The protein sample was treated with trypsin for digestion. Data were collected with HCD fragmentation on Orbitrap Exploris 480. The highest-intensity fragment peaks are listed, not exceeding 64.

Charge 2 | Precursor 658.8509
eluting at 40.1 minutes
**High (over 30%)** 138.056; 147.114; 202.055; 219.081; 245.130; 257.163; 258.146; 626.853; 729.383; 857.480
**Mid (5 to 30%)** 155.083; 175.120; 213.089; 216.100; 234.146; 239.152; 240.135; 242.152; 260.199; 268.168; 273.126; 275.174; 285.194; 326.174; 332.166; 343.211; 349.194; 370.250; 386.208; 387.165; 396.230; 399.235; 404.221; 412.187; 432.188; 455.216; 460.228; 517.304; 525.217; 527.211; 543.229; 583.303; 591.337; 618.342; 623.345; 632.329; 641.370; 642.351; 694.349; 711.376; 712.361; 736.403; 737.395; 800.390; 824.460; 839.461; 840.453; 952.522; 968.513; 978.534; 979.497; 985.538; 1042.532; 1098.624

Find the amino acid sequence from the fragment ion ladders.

The precursor ion (m/z 658.8509, charge 2+) has a neutral mass of 1315.687 Da.

y ladder, starting at 19.018 for water plus a proton, read from the C-terminus:
y1 147.114: +128.096 = K
y2 275.174: +128.060 = Q
y3 404.221: +129.047 = E
y4 517.304: +113.083 = L/I
y5 632.329: +115.025 = D
y6 729.383: +97.054 = P
y7 857.480: +128.097 = K
y8 985.538: +128.058 = Q
y9 1098.624: +113.086 = L/I
MH+ minus the last y ion: 218.07 = a gap consistent with A + M(+15.99), or M + S

The b ladder begins at 1.007 (a proton) and is read from the N-terminus:
b2 219.081: +218.074 = a gap consistent with A + M(+15.99), or M + S
b3 332.166: +113.085 = L/I
b4 460.228: +128.062 = Q
b ion 1042.532: +582.304 = a gap, not read here
What is left from the last b ion to MH+ less water: 256.15 = a gap consistent with K + Q

That gives <gap 218.074>LQKPDLEQK; these steps do not settle the rest. Read L as L or I.

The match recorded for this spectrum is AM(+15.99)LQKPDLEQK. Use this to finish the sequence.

AM(+15.99) weighs 218.073, for the gap of 218.074.
Total: 1315.681 Da calculated, 1315.687 Da from the precursor.

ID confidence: 99%
Assigned peaks: 147.114 (y1) | 155.083 (b2-CH4SO) | 213.089 (int PD) | 219.081 (b2) | 242.152 (int LQ) | 257.163 (y2-H2O) | 258.146 (y2-NH3) | 268.168 (b3-CH4SO) | 275.174 (y2) | 326.174 (int PDL) | 332.166 (b3) | 370.250 (int LQK) | 386.208 (y3-H2O) | 396.230 (b4-CH4SO) | 404.221 (y3) | 455.216 (int PDLE) | 460.228 (b4) | 517.304 (y4) | 626.853 (parent-CH4SO++) | 632.329 (y5) | 711.376 (y6-H2O) | 712.361 (y6-NH3) | 729.383 (y6) | 736.403 (b7-CH4SO) | 839.461 (y7-H2O) | 840.453 (y7-NH3) | 857.480 (y7) | 968.513 (y8-NH3) | 978.534 (b9-CH4SO) | 985.538 (y8) | 1042.532 (b9) | 1098.624 (y9)